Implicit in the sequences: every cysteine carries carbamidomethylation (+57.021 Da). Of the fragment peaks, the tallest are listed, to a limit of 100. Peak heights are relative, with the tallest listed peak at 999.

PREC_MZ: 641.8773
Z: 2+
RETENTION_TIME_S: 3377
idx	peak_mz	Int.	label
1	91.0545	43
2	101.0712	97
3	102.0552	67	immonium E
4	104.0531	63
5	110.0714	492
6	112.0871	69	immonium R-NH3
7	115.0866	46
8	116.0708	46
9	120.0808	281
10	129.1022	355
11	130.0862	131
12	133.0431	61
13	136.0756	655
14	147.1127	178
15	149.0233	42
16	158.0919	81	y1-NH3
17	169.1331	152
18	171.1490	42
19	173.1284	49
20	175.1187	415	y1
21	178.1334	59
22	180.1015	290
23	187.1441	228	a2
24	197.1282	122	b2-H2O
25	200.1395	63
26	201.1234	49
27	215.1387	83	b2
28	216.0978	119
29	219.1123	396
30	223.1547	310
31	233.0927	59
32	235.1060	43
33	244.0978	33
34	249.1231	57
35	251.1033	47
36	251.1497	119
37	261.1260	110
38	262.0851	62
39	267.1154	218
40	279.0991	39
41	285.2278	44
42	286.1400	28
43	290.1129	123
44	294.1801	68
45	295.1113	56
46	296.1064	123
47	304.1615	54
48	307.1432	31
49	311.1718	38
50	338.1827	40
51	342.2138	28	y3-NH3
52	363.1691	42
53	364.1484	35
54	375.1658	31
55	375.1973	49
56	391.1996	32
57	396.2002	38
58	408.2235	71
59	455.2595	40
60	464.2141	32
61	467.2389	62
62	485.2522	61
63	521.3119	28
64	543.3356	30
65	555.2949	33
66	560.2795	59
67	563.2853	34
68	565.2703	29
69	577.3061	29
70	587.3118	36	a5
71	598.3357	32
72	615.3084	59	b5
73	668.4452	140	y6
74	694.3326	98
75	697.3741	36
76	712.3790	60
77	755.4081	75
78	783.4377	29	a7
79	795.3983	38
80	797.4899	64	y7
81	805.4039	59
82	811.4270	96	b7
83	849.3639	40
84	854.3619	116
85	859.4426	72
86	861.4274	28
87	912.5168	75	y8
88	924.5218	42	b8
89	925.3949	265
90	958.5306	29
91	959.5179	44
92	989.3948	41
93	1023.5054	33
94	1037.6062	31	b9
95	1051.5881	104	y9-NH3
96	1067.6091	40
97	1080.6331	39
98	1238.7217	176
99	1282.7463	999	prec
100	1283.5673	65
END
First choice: TIRDEPVILAR
Conf.: 0.99
Formula: C56H99N17O17; Theoretical neutral mass: 1281.7405 Da; Share of listed intensity explained: 27%; Bonds covered: 8 of 10; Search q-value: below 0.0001; Residues the ladder does not order: T1-I2, P6-V7

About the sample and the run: The analysed material came from Schistosoma mansoni. Recorded for this sample: material: male head; time: adult, 45 days after mouse infection; sex: male. Cleavage enzyme: trypsin.